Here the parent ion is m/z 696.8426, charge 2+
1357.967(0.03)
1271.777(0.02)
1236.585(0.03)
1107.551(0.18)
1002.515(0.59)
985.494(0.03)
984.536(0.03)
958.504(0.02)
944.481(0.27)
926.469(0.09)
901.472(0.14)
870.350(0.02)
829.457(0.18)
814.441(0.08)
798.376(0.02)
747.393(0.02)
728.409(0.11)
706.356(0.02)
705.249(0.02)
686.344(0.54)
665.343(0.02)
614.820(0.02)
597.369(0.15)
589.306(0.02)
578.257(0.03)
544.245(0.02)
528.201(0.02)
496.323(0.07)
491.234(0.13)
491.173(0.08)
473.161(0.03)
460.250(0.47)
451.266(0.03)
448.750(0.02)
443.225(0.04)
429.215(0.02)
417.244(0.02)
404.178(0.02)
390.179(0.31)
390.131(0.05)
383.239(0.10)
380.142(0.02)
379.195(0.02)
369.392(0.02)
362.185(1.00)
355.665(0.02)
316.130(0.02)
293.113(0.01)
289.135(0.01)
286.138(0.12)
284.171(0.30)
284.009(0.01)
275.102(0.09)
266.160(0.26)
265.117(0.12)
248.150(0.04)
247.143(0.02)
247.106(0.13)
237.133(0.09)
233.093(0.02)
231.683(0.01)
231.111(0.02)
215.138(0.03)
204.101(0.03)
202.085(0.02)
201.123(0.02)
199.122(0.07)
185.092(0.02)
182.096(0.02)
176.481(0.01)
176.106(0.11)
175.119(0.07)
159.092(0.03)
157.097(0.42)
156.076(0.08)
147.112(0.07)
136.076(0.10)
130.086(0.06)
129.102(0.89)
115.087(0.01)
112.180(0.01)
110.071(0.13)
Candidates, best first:
#1 GVEYDTMTLVHK	confident
Mods: none
Calculated mass: 1391.6755 Da
Intensity explained: 41%
Cleavages seen: 10 of 11
From protein: Tripartite motif-containing protein 16 (TRIM16, O95361)
Residues: 510-521
Taxon: Homo sapiens
Neutral mass: 1391.671 Da
Residues the ladder does not order: G1-V2
Labelled peaks:
129.102	a2
157.097	b2
284.171	y2
944.481	y8
266.160	y2-H2O
829.457	y7
1107.551	y9
597.369	y5
110.071	immonium H
286.138	b3
728.409	y6
383.239	y3
136.076	immonium Y
926.469	y8-H2O
147.112	y1
496.323	y4
130.086	y1-NH3
1236.585	y10
451.266	int(TLVH)
380.142	int(YDT)

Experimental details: Organism of origin: Homo sapiens. For these spectra the fragmentation method was HCD.